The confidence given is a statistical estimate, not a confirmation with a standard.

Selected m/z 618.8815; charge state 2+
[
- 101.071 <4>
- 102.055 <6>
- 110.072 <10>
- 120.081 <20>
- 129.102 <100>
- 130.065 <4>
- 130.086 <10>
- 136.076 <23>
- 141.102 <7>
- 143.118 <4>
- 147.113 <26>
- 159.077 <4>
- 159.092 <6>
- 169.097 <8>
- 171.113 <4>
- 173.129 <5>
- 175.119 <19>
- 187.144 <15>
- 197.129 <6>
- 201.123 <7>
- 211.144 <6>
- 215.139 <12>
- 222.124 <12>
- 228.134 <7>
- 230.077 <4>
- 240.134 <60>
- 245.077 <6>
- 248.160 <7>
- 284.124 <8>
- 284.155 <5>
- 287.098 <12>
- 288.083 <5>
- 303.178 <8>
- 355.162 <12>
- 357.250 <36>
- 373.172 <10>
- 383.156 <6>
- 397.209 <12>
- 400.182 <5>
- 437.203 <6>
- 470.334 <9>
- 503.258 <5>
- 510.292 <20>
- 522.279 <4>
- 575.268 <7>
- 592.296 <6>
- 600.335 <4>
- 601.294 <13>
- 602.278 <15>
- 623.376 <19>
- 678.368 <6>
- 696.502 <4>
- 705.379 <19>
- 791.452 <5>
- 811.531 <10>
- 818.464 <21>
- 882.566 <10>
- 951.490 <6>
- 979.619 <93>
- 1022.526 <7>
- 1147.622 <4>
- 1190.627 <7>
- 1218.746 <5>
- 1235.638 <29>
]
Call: EKPADLIIPIK
ID confidence: 99%
PTMs: none
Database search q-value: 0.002
Source protein: Peptide-N4-(N-acetyl-beta- glucosaminyl)asparagine amidase A-like (LOC104220039, A0A1U7W3D8)
Position in protein: 197-207
Precursor neutral mass: 1235.748 Da
Residues the ladder does not order: E1-K2, P9-I10
Matched peaks:
| m/z | ion |
|---|---|
| 102.06 | a1 |
| 129.10 | y1-H2O |
| 130.09 | y1-NH3 |
| 147.11 | y1 |
| 240.13 | b2-H2O |
| 284.12 | PAD internal |
| 357.25 | y3 |
| 397.21 | PADL internal |
| 470.33 | y4 |
| 510.29 | PADLI internal |
| 623.38 | PADLII internal |
| 696.50 | y6 |
| 811.53 | y7 |
| 882.57 | y8 |
| 979.62 | y9 |

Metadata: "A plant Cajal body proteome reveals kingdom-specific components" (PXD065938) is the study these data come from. Sample from Nicotiana benthamiana. The sample: material: leaf; extract: streptavidin-enriched biotinylated proteins; treatment: biotin labelling; method: Q Exactive HF, top7; pooled peak list. Digestion of the proteins employed trypsin. Multiply charged fragments may be listed at their singly charged m/z, since the data were charge-deconvoluted.